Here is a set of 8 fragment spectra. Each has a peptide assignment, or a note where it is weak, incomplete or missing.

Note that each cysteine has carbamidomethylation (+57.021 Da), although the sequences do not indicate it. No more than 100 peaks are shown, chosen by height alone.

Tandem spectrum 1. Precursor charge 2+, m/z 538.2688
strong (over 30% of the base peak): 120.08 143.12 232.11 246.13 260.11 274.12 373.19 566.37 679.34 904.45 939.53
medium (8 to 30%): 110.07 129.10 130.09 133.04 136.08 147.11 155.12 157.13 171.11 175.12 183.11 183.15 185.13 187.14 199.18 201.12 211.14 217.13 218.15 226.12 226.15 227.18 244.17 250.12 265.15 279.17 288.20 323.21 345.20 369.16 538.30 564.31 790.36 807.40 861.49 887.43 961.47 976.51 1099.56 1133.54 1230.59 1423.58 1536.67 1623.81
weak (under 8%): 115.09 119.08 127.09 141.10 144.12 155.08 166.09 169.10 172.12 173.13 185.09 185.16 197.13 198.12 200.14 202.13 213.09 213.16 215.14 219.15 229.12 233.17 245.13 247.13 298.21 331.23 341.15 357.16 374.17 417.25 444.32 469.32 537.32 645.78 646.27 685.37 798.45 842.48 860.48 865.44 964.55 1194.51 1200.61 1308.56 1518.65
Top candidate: no confident match

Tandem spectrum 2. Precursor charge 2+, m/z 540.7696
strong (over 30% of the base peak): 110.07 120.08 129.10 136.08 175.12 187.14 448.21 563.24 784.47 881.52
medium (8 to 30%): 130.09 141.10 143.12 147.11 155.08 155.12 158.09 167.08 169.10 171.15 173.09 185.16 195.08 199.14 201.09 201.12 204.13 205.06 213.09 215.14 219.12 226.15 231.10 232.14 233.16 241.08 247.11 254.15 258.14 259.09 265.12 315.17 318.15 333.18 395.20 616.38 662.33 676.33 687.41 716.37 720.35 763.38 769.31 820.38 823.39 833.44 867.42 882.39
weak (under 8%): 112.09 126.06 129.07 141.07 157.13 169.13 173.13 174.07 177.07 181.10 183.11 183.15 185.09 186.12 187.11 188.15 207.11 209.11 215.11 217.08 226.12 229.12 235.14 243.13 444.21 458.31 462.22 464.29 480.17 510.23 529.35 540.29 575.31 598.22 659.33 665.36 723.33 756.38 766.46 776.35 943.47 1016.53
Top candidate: no peptide assigned

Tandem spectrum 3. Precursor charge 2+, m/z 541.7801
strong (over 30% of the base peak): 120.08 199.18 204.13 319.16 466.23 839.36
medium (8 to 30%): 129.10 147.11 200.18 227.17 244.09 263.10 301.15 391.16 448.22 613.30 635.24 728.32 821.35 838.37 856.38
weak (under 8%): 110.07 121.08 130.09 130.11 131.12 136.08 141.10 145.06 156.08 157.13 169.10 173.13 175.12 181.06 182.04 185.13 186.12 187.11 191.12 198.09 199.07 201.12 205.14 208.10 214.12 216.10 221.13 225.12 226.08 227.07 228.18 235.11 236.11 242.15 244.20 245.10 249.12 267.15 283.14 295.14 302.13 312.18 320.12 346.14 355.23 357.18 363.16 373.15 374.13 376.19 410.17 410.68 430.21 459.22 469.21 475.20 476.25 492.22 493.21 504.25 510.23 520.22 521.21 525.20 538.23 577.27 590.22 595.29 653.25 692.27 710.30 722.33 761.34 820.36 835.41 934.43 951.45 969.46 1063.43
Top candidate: no peptide assigned

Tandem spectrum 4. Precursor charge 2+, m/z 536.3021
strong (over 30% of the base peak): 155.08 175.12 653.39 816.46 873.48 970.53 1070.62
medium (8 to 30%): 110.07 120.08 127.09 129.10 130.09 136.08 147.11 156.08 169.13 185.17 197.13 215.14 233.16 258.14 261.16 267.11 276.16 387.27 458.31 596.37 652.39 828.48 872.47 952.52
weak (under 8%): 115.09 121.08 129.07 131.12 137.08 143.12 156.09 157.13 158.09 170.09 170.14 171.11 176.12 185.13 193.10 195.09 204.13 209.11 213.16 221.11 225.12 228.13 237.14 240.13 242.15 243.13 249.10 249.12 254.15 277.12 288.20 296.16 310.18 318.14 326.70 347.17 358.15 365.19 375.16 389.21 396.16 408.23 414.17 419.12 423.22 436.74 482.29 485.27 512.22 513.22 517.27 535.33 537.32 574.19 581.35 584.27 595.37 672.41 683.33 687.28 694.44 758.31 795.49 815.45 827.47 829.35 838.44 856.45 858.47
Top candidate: FETLVHVAR
Probability: 75%
Close rivals: nothing close
Labelled peaks: imm. H 110.07; imm. F 120.08; imm. F 13C 121.08; y(1)-NH3 158.09; y(1) 175.12; y(1) 13C 176.12; a(2) 249.12; b(2) 277.12; y(4) 482.29; y(5) 581.35; y(6) 694.44; y(7) 795.49

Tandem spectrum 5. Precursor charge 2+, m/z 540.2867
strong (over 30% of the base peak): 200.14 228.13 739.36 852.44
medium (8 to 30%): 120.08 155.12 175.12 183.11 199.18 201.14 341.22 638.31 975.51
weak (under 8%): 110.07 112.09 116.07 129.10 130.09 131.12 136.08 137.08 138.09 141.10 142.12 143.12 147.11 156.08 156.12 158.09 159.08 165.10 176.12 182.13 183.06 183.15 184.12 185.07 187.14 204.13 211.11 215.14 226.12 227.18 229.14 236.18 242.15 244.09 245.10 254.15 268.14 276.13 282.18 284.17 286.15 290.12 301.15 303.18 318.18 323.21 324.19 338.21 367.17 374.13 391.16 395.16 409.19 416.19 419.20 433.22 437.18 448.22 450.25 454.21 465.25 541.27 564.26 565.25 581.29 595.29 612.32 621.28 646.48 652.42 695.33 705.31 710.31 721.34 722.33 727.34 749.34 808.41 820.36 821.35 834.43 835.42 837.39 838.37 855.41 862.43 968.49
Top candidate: GGLLASMKM[Oxidation]R
Probability: 60%
Close rivals: nothing close
Labelled peaks: imm. R-NH3 112.09; y(1)-NH3 158.09; internal AS 159.08; y(1) 175.12; y(1) 13C 176.12; internal LL-CO 199.18; a(3) 200.14; a(3) 13C 201.14; internal LL 227.18; b(3) 228.13; b(3) 13C 229.14; internal ASM 290.12; b(4)-H2O 323.21; b(4) 341.22; y(3)-NH3 433.22; y(3) 450.25; y(4)-NH3 564.26; y(4) 581.29; b(7)-H2O 612.32; y(6)-H2O 721.34; y(6)-NH3 722.33; y(6) 739.36; y(7)-H2O 834.43; y(7)-NH3 835.42; y(7) 852.44

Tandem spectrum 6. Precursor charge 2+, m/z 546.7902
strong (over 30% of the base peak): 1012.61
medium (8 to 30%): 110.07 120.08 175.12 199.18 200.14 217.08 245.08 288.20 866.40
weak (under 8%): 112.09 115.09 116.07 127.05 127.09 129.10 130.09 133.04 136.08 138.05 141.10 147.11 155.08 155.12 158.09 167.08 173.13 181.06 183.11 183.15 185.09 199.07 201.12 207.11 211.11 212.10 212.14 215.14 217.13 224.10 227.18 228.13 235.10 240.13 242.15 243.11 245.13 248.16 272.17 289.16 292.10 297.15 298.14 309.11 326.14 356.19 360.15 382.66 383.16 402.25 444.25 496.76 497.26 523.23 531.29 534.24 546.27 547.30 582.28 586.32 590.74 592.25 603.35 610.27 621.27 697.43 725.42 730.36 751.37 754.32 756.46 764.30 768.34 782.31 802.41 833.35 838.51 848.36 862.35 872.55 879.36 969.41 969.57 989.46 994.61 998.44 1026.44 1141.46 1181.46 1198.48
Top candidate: no confident match

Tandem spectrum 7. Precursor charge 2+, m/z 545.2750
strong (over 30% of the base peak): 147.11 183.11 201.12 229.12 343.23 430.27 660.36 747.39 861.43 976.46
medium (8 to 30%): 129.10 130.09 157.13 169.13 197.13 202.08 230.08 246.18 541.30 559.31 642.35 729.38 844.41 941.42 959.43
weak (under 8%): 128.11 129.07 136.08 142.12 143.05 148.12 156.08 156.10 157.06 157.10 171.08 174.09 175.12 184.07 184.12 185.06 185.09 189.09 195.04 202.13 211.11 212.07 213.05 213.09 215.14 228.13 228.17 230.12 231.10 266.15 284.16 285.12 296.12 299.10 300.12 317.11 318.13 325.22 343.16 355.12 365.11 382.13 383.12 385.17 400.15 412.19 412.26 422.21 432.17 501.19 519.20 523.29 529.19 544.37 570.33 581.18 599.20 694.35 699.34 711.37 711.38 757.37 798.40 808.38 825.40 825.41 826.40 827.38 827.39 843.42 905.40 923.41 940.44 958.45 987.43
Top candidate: unidentified

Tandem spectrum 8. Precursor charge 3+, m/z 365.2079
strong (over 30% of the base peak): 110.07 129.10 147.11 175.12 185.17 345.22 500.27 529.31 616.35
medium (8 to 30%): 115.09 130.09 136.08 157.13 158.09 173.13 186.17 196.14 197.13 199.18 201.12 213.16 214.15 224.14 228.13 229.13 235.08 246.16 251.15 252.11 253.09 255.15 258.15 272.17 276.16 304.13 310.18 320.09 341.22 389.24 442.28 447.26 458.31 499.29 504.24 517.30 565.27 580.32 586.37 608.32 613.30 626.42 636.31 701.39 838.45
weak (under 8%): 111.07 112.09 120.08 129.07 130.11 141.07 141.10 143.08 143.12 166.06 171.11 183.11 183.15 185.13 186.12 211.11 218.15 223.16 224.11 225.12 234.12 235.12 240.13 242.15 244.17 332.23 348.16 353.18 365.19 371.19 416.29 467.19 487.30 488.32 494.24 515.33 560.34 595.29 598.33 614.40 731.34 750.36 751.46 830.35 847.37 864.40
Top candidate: AALHDGALVAR
Probability: 99%
Close rivals: nothing close
Modifications: none; Backbone bonds with an ion: 9 of 10; Species: Spodoptera frugiperda; Order not fixed by the main ion series: none
Labelled peaks: imm. H 110.07; imm. H 13C 111.07; imm. R-NH3 112.09; a(2) 115.09; b(2) 143.08; y(1)-NH3 158.09; y(1) 175.12; y(2)-NH3 229.13; internal GAL 242.15; y(2) 246.16; internal GALV 341.22; y(3) 345.22; y(4) 458.31; b(6) 565.27; y(6) 586.37; a(7) 608.32; b(7) 636.31; y(7) 701.39; y(8) 838.45

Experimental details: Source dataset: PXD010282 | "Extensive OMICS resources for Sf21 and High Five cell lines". Organisms in this study: Spodoptera frugiperda and Trichoplusia ni. Experimental condition: strain: Sf21; material: cells; extract: tryptic peptides, high pH reversed-phase prefractionated; method: MaxQuant Andromeda peak list, HCD FTMS. Peptides were generated by digestion with trypsin. Note that fragments of known charge are reported as if singly charged.